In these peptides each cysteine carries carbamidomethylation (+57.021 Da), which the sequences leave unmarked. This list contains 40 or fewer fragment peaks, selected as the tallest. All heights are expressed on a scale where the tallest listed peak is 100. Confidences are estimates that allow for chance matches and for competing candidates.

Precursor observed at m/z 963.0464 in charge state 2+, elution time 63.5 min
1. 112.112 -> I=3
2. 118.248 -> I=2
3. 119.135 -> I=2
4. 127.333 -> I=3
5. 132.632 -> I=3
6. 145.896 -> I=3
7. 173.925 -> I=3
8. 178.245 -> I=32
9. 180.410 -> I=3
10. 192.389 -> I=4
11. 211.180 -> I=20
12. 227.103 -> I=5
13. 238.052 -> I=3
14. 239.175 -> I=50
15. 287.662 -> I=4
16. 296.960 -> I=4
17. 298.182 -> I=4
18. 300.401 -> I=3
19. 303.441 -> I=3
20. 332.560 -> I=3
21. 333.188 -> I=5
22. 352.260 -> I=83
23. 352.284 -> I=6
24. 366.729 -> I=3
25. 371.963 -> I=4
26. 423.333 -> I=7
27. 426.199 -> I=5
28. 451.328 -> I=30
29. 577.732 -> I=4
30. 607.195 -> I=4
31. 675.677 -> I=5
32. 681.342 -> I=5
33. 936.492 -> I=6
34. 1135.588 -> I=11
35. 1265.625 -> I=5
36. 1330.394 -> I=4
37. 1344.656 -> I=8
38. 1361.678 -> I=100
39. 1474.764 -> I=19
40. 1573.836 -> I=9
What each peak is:
y3 +SAR 333.188
y8 936.492
y10 +AQ 1135.588
y12 +PE 1361.678
y12++ 681.342
y13 +L 1474.764
y14 +V 1573.836
b2 +[Delta:H(2)C(2)]-VL 239.175
b3 +L 352.260
b4 +V 451.328
y12-NH3 1344.656
a2 211.180
a4 423.333
PE internal 227.103
PEAQ internal 426.199
Top candidate: [Delta:H(2)C(2)]-VLLVLPEAQNNVYLSAR
Assignment confidence: tentative
Other contenders: none close

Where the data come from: Sample origin: Prevotella intermedia ATCC 25611 = DSM 20706. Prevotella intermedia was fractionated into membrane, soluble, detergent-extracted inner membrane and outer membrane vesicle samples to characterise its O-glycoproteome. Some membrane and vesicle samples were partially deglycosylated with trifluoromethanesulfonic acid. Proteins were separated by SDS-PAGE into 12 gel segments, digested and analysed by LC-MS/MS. Sample conditions: strain: ATCC 25611. The enzyme used for digestion was trypsin. Data were collected on Orbitrap Fusion Lumos.